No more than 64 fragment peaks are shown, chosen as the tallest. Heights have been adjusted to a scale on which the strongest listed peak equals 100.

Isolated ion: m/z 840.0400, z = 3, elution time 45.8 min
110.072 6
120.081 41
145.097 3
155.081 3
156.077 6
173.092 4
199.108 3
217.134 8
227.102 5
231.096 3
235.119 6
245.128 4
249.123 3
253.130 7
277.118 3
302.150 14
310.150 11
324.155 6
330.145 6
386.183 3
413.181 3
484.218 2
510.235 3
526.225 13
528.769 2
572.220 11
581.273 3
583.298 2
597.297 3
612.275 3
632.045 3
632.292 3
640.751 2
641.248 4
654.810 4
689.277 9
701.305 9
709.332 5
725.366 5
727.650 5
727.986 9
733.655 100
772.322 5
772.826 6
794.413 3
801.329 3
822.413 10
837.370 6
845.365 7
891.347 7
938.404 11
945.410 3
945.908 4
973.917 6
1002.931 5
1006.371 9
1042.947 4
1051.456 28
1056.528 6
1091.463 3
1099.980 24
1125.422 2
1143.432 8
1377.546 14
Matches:
  ATFPPEWAQLPHHDSYDSEGPH - 0.99
PTMs: none | Molecular formula: C114H152N30O36 | Mass error: -0.2 ppm | Share of listed intensity explained: 81% | Protein match: Gamma-glutamylaminecyclotransferase (GGACT, Q9BVM4) | Position in protein: 122-143 | Protein's organism: Homo sapiens
Peaks accounted for:
110.072 6 immonium H
120.081 41 immonium F
145.097 3 a2+
155.081 3 b2-H2O+
156.077 6 y1+
173.092 4 b2+
199.108 3 int PE-CO
217.134 8 int FP-CO
227.102 5 int PE
231.096 3 unknown
235.119 6 y2-H2O+
245.128 4 int FP
249.123 3 int TF
253.130 7 y2+
277.118 3 unknown
302.150 14 b3-H2O+
310.150 11 y3+
324.155 6 int PPE
330.145 6 unknown
386.183 3 int WAQ
413.181 3 int PEW
484.218 2 int PEWA
510.235 3 int PPEW
526.225 13 y5+
528.769 2 unknown
572.220 11 y10++
581.273 3 int PPEWA
583.298 2 unknown
597.297 3 unknown
612.275 3 int PEWAQ
632.045 3 unknown
632.292 3 unknown
640.751 2 y11++
641.248 4 y6+
654.810 4 unknown
689.277 9 y12++
701.305 9 unknown
709.332 5 int PPEWAQ
725.366 5 int PEWAQL
727.650 5 unknown
727.986 9 unknown
733.655 100 y19+++
772.322 5 unknown
772.826 6 unknown
794.413 3 unknown
801.329 3 y14-NH3++
822.413 10 unknown
837.370 6 unknown
845.365 7 y15++
891.347 7 y8+
938.404 11 y16++
945.410 3 unknown
945.908 4 unknown
973.917 6 unknown
1002.931 5 y17++
1006.371 9 y9+
1042.947 4 y18-NH3++
1051.456 28 y18++
1056.528 6 unknown
1091.463 3 y19-NH3++
1099.980 24 y19++
1125.422 2 y10-H2O+
1143.432 8 y10+
1377.546 14 y12+

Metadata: The specimen is from Homo sapiens. Frag. method: HCD.